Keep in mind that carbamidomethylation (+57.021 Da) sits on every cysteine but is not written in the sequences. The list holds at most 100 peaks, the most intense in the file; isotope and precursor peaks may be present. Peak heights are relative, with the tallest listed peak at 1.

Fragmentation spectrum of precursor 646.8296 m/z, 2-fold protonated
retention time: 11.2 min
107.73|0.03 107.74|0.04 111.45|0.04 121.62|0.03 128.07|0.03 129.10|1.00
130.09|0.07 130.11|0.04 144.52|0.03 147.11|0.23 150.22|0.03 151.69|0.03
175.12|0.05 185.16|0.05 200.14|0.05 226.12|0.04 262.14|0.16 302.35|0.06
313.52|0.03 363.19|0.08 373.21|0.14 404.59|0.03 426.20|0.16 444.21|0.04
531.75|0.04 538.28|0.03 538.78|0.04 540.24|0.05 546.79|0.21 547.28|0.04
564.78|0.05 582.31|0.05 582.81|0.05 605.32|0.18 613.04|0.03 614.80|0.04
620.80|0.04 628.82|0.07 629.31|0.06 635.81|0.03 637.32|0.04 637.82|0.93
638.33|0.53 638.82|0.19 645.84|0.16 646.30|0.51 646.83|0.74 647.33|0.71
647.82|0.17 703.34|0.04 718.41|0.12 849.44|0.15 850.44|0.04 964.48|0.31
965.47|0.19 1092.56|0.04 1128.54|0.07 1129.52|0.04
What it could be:
#1 EAKDMINKTDK (99%)
Mods: none; Matched intensity: 78%; Backbone bonds with an ion: 9 of 10; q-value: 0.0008; Precursor neutral mass: 1291.645 Da
Interpreted peaks: [(129.10, "y1-H2O+"), (637.82, "parent-H2O++"), (646.83, "parent++"), (647.33, "parent++ iso1"), (638.33, "parent-H2O++ iso1"), (964.48, "y8+"), (147.11, "y1+"), (546.79, "y9++"), (965.47, "y8+ iso1"), (638.82, "parent-H2O++ iso2"), (605.32, "y5+"), (647.82, "parent++ iso2"), (426.20, "b4-H2O+"), (262.14, "y2+"), (849.44, "y7+"), (718.41, "y6+"), (363.19, "y3+"), (130.09, "y1-NH3+"), (1128.54, "b10-H2O+"), (582.31, "y10++"), (200.14, "int AK"), (582.81, "y10++ iso1"), (130.11, "y1-H2O+ iso1"), (444.21, "b4+"), (538.78, "y9-NH3++ iso1"), (850.44, "y7+ iso1"), (547.28, "y9++ iso1"), (1129.52, "b10-NH3+"), (538.28, "y9-NH3++")]

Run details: Protein cleavage by trypsin.